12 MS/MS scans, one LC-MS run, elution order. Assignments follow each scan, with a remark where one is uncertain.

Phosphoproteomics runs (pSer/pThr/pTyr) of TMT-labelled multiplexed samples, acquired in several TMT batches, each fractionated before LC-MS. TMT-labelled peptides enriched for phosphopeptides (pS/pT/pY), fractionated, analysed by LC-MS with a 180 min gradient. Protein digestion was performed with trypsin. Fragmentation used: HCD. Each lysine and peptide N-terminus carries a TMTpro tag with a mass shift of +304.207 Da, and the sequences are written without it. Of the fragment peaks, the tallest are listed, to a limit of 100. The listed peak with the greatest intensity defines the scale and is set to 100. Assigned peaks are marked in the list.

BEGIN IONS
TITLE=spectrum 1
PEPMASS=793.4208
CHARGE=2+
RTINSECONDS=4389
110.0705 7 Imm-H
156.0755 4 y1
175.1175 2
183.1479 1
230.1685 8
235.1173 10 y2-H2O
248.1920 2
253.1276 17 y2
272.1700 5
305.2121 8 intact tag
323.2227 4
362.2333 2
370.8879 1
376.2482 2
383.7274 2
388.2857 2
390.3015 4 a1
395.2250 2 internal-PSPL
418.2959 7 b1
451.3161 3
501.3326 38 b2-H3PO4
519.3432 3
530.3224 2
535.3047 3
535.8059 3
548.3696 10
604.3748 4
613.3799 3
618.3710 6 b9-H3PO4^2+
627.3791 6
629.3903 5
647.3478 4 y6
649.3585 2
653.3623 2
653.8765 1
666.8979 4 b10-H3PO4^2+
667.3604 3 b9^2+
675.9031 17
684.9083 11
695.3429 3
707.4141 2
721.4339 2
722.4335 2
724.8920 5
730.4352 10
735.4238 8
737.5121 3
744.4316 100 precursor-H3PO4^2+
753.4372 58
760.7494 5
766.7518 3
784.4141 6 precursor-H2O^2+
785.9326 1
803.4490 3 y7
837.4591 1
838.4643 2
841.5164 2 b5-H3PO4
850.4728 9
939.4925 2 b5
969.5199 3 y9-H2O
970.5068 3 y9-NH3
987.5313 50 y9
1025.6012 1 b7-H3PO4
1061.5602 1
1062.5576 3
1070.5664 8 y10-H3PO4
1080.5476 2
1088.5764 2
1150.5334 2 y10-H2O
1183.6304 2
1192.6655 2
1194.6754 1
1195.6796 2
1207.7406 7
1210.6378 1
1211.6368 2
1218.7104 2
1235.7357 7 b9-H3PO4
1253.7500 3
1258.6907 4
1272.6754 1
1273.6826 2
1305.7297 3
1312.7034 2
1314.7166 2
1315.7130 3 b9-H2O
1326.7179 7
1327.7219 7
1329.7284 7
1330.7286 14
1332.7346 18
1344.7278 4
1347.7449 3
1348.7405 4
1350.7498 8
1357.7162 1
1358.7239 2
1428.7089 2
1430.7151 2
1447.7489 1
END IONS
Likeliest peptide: LT[+79.9663]PSRPSPLPH
Confidence in the match: 0.99
Explained intensity: 47%
Residues whose order the peaks leave open: P3-S4, P6-L9

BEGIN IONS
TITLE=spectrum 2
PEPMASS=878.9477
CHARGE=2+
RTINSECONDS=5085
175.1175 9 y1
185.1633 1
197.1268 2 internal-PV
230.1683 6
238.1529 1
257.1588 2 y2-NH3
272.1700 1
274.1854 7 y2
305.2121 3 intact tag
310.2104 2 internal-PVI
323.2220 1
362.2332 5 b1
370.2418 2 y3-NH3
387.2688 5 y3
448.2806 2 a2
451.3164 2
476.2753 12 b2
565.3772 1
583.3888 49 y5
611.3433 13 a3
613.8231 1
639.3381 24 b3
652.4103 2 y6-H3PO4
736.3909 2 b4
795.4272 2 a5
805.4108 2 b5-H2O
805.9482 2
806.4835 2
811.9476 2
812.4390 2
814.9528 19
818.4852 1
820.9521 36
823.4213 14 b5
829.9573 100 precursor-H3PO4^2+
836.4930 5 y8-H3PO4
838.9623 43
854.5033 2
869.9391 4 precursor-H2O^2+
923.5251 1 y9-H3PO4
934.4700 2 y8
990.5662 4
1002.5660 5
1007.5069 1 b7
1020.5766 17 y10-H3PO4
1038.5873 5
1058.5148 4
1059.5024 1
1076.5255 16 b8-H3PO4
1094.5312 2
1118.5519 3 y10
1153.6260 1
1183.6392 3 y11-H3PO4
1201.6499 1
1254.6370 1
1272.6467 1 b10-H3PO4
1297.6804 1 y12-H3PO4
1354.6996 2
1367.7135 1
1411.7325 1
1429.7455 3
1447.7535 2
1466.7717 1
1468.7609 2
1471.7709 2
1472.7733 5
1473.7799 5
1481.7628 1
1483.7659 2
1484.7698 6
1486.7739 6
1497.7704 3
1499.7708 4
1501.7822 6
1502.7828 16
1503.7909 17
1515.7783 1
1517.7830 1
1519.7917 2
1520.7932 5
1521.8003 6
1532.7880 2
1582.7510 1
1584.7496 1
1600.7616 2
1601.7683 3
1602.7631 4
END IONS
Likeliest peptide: GNYPSPSS[+79.9663]PVIVR
Confidence in the match: 0.99
Explained intensity: 55%
Residues whose order the peaks leave open: P6-S7, P9-V10

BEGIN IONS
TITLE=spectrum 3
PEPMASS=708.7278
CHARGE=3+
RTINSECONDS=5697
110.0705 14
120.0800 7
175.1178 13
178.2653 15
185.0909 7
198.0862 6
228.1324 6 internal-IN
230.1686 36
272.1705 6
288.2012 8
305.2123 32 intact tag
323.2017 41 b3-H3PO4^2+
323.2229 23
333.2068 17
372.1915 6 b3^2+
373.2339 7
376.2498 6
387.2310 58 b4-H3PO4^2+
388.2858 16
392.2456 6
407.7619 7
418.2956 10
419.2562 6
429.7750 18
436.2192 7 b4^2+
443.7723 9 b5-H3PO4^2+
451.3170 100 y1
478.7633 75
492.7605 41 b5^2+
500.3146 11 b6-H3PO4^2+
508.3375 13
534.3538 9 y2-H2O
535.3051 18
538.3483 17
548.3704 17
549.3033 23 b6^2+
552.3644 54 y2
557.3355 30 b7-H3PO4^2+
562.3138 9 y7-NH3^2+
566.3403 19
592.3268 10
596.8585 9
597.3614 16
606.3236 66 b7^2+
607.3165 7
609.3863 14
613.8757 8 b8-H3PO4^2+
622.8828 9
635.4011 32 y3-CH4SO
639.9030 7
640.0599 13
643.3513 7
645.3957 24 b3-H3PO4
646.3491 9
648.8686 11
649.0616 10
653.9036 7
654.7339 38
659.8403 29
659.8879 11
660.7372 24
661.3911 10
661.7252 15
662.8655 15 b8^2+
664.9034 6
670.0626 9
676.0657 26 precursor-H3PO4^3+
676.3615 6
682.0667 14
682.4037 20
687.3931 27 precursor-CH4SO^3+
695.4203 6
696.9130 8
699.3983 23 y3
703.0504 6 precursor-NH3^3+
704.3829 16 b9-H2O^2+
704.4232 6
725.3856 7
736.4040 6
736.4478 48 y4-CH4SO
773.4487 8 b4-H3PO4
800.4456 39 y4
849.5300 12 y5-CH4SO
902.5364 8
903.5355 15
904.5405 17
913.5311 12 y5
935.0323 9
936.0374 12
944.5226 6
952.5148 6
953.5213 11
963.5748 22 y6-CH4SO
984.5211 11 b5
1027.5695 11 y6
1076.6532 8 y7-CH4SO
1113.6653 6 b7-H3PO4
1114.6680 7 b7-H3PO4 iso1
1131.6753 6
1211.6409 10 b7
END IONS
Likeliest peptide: RTT[+79.9663]QIINITM[+15.9949]TK
Confidence in the match: 0.85
Other candidates: RT[+79.9663]TQIINITM[+15.9949]TK [0.15]
Same sequence; the site is what is uncertain.
Explained intensity: 52%
Residues whose order the peaks leave open: R1-T3

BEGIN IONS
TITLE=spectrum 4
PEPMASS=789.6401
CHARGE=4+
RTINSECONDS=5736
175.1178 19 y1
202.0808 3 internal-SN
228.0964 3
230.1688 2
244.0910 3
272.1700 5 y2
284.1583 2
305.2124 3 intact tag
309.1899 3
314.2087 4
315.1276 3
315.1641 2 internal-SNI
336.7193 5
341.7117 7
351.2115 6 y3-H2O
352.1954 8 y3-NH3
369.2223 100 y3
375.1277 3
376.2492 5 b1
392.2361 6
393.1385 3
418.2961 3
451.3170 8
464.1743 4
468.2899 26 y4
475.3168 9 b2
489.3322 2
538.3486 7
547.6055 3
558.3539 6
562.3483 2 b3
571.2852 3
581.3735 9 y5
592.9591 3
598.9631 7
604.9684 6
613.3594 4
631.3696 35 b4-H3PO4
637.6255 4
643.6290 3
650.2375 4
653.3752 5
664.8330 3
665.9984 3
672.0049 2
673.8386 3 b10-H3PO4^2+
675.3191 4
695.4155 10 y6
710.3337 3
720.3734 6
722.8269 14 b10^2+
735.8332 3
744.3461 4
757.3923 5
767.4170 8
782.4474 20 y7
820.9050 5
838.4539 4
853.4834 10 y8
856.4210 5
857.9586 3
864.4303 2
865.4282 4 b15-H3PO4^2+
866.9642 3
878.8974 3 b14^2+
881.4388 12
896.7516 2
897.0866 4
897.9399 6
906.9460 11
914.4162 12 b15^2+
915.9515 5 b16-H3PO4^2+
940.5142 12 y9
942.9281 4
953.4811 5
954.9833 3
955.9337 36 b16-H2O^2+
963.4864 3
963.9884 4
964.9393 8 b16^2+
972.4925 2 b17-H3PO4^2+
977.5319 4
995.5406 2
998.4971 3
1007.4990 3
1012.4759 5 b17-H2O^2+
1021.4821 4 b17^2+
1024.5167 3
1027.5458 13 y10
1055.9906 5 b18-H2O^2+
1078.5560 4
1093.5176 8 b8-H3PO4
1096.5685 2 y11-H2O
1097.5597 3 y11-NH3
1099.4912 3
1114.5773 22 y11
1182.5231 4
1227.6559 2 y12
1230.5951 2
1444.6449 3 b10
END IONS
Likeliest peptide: AVSS[+79.9663]PPTS[+79.9663]PRPGSAATISSSASNIVPPR
Confidence in the match: 0.85
Other candidates: AVSS[+79.9663]PPT[+79.9663]SPRPGSAATISSSASNIVPPR [0.10]
Same sequence; the site is what is uncertain.
Explained intensity: 63%
Residues whose order the peaks leave open: S4-R10, P11-A14

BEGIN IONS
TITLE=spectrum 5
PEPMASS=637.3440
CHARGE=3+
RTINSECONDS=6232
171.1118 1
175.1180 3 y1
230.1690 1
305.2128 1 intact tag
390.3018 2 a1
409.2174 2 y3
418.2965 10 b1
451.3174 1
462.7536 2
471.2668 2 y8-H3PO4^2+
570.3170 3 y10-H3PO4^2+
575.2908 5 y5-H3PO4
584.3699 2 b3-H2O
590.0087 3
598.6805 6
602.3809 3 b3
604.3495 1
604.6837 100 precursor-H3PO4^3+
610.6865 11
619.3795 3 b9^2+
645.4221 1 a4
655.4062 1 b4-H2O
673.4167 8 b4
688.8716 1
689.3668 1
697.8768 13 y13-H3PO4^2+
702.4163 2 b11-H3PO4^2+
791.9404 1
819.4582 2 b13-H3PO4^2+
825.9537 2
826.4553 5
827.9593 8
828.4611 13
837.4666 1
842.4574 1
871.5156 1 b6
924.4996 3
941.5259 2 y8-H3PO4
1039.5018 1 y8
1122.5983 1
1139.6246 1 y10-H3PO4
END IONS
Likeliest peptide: LPSAPTPLRPS[+79.9663]FSR
Confidence in the match: 0.98
Explained intensity: 72%
Residues whose order the peaks leave open: P2-S3, P5-T6, P7-R9, P10-S11, F12-S13

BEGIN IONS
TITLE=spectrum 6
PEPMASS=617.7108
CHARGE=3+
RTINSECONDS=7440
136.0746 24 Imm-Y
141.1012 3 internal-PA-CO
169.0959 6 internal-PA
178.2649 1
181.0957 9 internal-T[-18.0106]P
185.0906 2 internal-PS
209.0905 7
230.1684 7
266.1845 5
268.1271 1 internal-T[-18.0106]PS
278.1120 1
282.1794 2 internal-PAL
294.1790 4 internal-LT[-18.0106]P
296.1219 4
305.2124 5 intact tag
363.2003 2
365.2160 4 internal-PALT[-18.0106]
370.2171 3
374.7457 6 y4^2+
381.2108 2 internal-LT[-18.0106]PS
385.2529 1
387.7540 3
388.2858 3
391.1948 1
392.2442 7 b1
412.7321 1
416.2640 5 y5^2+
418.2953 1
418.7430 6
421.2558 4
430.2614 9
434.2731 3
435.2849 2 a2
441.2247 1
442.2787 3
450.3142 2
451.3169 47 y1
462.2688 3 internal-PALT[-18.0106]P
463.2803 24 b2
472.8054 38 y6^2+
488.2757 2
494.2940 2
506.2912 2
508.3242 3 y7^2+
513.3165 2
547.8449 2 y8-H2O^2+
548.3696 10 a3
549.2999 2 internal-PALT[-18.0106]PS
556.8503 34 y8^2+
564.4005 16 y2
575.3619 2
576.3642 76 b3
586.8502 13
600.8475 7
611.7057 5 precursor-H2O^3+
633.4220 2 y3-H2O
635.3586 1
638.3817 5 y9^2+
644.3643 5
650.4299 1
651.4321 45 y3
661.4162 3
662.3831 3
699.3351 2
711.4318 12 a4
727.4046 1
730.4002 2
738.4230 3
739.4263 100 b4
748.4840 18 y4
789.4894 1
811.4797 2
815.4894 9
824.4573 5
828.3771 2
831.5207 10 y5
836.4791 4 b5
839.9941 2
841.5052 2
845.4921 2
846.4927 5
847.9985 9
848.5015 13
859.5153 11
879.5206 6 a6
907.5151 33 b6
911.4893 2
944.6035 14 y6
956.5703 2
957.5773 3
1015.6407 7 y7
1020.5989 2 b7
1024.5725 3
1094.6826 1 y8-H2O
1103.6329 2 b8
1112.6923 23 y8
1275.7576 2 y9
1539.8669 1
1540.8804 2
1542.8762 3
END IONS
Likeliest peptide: SALYPALT[-18.0106]PSIK
Confidence in the match: 0.90
Explained intensity: 76%
Residues whose order the peaks leave open: none

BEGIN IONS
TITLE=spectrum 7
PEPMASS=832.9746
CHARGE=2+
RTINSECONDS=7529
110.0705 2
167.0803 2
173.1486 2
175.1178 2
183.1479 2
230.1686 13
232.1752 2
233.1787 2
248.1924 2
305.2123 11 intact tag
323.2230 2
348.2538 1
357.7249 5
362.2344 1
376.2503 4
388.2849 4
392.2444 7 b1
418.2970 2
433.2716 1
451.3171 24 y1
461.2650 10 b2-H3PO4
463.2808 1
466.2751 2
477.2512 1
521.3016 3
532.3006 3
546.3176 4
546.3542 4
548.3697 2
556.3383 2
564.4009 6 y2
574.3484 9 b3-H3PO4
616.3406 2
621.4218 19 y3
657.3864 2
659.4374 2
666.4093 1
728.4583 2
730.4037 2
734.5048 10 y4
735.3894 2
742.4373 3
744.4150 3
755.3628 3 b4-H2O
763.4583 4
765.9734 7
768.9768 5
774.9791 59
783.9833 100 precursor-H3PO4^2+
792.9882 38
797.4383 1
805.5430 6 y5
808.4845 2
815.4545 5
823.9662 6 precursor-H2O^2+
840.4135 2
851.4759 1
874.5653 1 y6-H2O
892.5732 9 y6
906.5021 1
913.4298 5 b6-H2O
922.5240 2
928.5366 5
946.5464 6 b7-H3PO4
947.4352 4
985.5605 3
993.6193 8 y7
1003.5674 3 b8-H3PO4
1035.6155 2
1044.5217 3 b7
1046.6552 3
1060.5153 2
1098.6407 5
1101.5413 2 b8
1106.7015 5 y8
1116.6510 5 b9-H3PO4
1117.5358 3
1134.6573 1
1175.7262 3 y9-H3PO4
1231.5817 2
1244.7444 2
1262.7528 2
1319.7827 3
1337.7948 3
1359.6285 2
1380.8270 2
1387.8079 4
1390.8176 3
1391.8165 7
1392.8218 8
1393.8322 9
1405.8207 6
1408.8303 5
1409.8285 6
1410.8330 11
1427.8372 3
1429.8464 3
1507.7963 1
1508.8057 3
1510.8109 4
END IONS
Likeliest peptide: SS[+79.9663]ITSALGLK
Confidence in the match: 0.98
Explained intensity: 44%
Residues whose order the peaks leave open: none

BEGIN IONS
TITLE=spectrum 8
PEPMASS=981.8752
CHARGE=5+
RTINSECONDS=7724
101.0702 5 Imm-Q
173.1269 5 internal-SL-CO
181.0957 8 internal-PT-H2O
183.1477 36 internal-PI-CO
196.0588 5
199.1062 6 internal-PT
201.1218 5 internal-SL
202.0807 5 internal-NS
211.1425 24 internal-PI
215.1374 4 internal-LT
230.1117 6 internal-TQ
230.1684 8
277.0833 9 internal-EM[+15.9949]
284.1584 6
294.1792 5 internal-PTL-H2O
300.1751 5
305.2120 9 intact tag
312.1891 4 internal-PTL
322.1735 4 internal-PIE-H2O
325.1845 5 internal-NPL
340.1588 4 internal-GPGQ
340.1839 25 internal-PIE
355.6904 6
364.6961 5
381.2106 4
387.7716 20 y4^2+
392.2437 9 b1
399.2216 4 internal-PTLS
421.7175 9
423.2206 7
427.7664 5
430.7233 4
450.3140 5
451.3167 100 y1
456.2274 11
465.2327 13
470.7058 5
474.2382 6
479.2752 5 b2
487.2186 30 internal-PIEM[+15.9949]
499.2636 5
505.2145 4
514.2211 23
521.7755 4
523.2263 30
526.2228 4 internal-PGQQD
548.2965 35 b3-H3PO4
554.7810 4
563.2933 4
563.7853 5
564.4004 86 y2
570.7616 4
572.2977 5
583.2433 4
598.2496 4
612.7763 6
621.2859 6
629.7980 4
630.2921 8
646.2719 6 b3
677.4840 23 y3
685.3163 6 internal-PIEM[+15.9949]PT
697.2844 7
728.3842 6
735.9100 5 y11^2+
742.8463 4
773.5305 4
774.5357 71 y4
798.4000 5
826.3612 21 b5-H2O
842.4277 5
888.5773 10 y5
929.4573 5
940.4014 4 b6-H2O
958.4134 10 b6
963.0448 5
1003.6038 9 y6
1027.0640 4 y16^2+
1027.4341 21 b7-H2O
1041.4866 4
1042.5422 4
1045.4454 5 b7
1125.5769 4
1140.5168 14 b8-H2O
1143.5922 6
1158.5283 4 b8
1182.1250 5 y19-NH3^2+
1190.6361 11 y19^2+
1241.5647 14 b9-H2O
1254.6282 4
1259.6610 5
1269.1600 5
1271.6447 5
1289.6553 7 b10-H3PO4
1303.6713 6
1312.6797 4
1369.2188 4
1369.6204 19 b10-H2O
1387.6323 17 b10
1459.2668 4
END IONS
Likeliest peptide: SSS[+79.9663]PTNSLTQPIEM[+15.9949]PTLSSS[+79.9663]PTEERPTVGPGQQDNPLLK
Confidence in the match: 0.50
Other candidates: SSS[+79.9663]PTNSLTQPIEM[+15.9949]PTLS[+79.9663]SSPTEERPTVGPGQQDNPLLK [0.10]; SSS[+79.9663]PTNSLTQPIEM[+15.9949]PTLSS[+79.9663]SPTEERPTVGPGQQDNPLLK [0.10]; SSS[+79.9663]PTNSLTQPIEM[+15.9949]PT[+79.9663]LSSSPTEERPTVGPGQQDNPLLK [0.05]
Same sequence; the site is what is uncertain.

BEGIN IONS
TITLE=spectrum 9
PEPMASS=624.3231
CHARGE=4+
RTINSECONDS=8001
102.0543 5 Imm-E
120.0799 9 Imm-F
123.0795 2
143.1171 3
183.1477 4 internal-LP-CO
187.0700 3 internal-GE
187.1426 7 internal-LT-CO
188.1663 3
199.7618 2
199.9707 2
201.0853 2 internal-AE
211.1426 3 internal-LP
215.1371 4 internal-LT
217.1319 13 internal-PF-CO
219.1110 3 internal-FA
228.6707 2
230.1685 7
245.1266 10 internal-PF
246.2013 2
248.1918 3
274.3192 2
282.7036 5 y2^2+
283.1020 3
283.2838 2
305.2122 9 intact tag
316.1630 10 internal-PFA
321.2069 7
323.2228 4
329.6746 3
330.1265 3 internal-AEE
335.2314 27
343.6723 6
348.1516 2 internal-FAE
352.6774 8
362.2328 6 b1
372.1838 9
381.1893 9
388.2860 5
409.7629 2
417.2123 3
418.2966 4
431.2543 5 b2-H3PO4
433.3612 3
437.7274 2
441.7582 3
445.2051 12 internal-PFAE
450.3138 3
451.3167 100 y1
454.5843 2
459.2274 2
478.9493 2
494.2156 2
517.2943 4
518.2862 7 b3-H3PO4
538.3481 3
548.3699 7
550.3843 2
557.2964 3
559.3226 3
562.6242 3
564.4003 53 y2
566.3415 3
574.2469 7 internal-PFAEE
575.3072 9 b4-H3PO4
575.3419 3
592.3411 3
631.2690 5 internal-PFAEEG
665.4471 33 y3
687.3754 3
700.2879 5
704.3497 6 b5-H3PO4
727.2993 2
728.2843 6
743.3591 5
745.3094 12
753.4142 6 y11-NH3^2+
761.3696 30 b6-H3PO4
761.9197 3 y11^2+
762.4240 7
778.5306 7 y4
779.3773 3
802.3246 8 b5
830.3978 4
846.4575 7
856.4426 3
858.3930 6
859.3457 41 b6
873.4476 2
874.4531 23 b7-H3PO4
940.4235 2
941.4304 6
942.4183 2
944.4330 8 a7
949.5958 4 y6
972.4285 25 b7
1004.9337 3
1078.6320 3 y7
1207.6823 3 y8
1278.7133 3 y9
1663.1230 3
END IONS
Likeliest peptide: GS[+79.9663]SGEGLPFAEEGNLTIK
Confidence in the match: 0.70
Other candidates: GSS[+79.9663]GEGLPFAEEGNLTIK [0.25]
Same sequence; the site is what is uncertain.

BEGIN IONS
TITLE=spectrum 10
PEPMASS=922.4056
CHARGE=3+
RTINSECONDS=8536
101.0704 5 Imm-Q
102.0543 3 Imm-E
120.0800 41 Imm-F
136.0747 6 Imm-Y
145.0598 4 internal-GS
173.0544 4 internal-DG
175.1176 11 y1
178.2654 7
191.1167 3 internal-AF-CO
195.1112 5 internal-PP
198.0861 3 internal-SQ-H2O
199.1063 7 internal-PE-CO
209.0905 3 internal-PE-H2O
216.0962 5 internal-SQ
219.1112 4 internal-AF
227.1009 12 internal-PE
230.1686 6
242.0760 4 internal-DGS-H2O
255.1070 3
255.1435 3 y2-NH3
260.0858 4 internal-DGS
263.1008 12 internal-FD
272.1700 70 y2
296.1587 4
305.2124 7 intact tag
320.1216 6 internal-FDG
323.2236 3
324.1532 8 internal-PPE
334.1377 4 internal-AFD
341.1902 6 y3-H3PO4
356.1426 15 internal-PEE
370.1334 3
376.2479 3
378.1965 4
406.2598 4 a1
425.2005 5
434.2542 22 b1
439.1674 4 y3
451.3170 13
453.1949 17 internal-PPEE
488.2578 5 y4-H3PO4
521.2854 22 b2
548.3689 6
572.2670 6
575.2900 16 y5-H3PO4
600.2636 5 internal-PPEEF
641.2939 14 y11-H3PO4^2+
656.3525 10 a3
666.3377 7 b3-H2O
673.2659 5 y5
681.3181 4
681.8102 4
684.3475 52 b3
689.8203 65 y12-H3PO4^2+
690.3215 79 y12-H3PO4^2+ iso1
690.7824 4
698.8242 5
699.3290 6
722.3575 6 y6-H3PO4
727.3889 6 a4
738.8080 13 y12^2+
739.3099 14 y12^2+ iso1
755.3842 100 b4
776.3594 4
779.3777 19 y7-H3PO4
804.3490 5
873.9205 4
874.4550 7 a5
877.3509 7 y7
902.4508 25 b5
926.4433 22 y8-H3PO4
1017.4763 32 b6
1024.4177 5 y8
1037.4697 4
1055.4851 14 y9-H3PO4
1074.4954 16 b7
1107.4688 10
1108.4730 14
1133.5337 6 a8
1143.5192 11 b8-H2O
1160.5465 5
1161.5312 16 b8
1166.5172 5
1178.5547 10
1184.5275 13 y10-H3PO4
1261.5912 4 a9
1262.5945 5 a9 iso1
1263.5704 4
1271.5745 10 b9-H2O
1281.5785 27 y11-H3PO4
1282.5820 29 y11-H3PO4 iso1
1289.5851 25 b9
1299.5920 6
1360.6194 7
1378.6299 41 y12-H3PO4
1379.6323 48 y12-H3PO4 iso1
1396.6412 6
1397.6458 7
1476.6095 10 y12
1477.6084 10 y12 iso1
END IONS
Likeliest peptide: ESYAFDGSQPPEEFGFSFS[+79.9663]PR
Confidence in the match: 0.99
Explained intensity: 86%
Residues whose order the peaks leave open: P10-E13, G15-F16, S17-F18

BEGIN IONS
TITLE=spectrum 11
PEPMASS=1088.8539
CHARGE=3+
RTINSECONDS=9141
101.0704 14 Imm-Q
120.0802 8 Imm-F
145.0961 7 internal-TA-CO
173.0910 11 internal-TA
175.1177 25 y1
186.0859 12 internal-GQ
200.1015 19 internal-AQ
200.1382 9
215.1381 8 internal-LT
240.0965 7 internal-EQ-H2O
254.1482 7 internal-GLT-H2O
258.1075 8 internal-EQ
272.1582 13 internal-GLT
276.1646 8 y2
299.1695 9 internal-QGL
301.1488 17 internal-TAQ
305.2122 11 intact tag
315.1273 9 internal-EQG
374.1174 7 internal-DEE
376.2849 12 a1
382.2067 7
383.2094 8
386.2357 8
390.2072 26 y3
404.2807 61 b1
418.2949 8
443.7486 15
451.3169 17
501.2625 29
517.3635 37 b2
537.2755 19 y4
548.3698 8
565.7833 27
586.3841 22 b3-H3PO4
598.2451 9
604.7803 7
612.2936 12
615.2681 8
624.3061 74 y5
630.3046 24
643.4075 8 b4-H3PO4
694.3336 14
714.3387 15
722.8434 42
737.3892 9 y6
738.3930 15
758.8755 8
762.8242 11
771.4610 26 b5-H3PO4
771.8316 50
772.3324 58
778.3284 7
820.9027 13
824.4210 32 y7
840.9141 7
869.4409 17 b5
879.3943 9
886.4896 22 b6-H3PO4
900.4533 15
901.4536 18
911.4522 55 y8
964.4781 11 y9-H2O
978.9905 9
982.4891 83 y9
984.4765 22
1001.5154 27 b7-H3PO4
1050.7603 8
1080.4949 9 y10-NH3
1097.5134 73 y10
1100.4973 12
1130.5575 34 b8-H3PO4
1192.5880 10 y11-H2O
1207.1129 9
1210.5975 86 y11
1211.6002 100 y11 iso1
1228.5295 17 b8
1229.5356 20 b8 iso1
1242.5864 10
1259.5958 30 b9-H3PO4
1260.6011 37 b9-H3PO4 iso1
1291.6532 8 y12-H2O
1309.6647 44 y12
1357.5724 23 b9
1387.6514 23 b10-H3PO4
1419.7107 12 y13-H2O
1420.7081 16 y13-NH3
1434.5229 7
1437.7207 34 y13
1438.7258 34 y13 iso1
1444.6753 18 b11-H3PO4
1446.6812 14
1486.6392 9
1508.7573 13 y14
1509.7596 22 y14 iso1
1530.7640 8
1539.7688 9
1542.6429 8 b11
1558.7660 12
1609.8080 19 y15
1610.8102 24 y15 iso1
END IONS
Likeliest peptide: VLS[+79.9663]GQDDEEQGLTAQVLDASSLSFNTR
Confidence in the match: 0.98
Explained intensity: 71%
Residues whose order the peaks leave open: S3-Q5, D6-E8, Q10-G11

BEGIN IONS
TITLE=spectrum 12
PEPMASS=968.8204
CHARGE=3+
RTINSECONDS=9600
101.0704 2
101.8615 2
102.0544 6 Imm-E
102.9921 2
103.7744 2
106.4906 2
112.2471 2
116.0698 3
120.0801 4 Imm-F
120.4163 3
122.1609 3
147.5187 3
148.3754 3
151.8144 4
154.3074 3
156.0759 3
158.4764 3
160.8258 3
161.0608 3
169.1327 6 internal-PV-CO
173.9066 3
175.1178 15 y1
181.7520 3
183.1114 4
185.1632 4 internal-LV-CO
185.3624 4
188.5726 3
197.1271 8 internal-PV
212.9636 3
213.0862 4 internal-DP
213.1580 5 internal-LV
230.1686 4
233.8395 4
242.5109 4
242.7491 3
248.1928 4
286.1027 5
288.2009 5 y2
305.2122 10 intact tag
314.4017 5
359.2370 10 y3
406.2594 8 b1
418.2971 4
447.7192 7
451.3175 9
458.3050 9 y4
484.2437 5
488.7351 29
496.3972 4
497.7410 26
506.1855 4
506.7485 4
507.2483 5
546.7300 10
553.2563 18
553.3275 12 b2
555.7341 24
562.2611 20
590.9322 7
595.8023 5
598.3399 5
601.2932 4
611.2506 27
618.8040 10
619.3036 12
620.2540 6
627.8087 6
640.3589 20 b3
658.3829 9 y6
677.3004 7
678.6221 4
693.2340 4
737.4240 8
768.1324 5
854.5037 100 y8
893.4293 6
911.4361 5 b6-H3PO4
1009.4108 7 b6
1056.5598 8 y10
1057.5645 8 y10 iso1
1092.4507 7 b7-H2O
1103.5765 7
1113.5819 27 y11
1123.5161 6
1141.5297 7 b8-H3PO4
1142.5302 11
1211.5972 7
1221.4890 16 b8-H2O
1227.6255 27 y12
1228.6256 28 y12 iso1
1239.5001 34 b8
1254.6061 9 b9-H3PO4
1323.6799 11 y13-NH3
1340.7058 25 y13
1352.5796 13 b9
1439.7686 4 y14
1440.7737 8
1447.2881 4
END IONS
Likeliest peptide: TFSS[+79.9663]SDTELLVLNGSDPVAEVAIR
Confidence in the match: 0.55
Other candidates: TFSSS[+79.9663]DTELLVLNGSDPVAEVAIR [0.40]
Same sequence; the site is what is uncertain.